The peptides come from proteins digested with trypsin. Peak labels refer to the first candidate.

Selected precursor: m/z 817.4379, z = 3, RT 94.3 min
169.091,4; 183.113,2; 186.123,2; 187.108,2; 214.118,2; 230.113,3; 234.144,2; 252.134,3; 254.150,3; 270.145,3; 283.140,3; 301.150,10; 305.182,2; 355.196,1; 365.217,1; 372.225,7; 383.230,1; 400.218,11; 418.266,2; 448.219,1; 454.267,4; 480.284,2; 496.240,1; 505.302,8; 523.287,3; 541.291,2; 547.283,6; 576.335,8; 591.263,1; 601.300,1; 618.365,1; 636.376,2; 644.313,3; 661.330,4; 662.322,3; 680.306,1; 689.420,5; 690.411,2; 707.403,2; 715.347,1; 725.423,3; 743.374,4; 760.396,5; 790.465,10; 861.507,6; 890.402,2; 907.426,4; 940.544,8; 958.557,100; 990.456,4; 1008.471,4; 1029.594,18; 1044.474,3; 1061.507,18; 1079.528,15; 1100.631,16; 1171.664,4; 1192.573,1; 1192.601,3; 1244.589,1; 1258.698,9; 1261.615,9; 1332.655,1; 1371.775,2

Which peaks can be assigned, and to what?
{"internal NV-28": 186.123, "b2": 187.108, "internal NV": 214.118, "internal SAA": 230.113, "y2": 234.144, "internal PAT-18": 252.134, "internal PAT": 270.145, "b3-18": 283.140, "b3": 301.150, "y3": 305.182, "a4": 372.225, "internal PATL": 383.230, "b4": 400.218, "y4": 418.266, "internal SNVF": 448.219, "internal PATLA": 454.267, "y5": 505.302, "b5": 547.283, "y6": 576.335, "b6": 661.330, "y7": 689.420, "b7-17": 743.374, "b7": 760.396, "y8": 790.465, "y9": 861.507, "b8-17": 890.402, "b8": 907.426, "y10-18": 940.544, "y10": 958.557, "y11": 1029.594, "b10-18": 1061.507, "y12": 1100.631, "y13": 1171.664, "b11": 1192.601, "y14": 1258.698, "b12-18": 1261.615, "b13-18": 1332.655, "y15": 1371.775}

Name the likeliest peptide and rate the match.
VSNVFNVM[Oxidation]TALSAAAPATLASLASK (99%)

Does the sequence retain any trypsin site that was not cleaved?
No site was missed.

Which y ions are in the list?
y2, y3, y4, y5, y6, y7, y8, y9, y10, y11, y12, y13, y14 and y15.